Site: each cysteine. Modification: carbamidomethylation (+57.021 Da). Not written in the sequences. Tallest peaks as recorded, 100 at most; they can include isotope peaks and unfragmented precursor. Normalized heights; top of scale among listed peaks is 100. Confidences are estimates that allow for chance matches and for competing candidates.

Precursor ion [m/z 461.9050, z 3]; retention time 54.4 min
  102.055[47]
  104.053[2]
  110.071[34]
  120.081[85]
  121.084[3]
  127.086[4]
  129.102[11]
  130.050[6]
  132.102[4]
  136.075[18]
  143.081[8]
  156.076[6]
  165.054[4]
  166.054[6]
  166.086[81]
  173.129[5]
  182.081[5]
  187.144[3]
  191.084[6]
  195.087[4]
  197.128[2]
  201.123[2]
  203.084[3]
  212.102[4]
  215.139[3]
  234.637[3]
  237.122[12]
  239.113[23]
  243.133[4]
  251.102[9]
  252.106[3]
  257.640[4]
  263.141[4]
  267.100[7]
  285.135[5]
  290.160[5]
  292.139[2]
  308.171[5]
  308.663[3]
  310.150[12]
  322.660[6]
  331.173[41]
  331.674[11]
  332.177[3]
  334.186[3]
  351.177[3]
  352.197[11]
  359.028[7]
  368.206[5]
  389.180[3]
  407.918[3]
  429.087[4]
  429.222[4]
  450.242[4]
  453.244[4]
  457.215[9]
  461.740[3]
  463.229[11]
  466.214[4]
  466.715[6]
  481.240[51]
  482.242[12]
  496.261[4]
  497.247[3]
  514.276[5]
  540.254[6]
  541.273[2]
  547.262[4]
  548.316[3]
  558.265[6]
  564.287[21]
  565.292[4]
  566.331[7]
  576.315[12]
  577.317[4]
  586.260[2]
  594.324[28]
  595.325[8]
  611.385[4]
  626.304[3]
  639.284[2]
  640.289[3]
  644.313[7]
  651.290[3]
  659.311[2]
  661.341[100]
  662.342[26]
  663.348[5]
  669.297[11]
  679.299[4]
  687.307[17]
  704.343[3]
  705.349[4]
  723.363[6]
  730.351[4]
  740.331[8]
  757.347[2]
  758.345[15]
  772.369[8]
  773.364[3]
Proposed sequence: HTIELEPNRQF
Reliability: 0.99
Not ruled out: none found
Theoretical neutral mass: 1382.6943 Da
Precursor mass error: -0.8 ppm
Explained intensity: 68%
Bonds covered: 8 of 10
Source protein: Protein pelota homolog (PELO, Q9BRX2)
Location: 100-110
Species: Homo sapiens
Observed mass: 1382.693 Da
Annotation: imm(E) 102.055 | imm(H) 110.071 | imm(F) 120.081 | imm(F) M+1 121.084 | y1 166.086 | internal TI-CO 187.144 | internal TI-H2O 197.128 | internal PN 212.102 | internal TI 215.139 | b2 239.113 | internal IE 243.133 | y5-NH3²⁺ 322.660 | y5²⁺ 331.173 | y5²⁺ M+1 331.674 | y5²⁺ M+2 332.177 | b3-H2O 334.186 | b3 352.197 | internal PNR 368.206 | y3 450.242 | a4 453.244 | b4 481.240 | b4 M+1 482.242 | internal PNRQ 496.261 | internal EPNR 497.247 | y4-NH3 547.262 | y4 564.287 | y4 M+1 565.292 | a5 566.331 | b5-H2O 576.315 | b5-H2O M+1 577.317 | b5 594.324 | b5 M+1 595.325 | y5-NH3 644.313 | y5 661.341 | y5 M+1 662.342 | y5 M+2 663.348 | b6-H2O 705.349 | b6 723.363 | y6-H2O 772.369

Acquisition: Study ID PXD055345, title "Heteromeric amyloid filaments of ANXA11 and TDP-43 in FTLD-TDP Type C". Source species: Homo sapiens. Recorded for this sample: material: prefrontal cortex, sarkosyl-insoluble filament extract; clinical group: FTLD-TDP type C; extract: sarkosyl-insoluble, chymotrypsin digest; fraction: 2. Proteolysis was carried out with chymotrypsin. Instrument: Q Exactive Plus; fragmentation: HCD.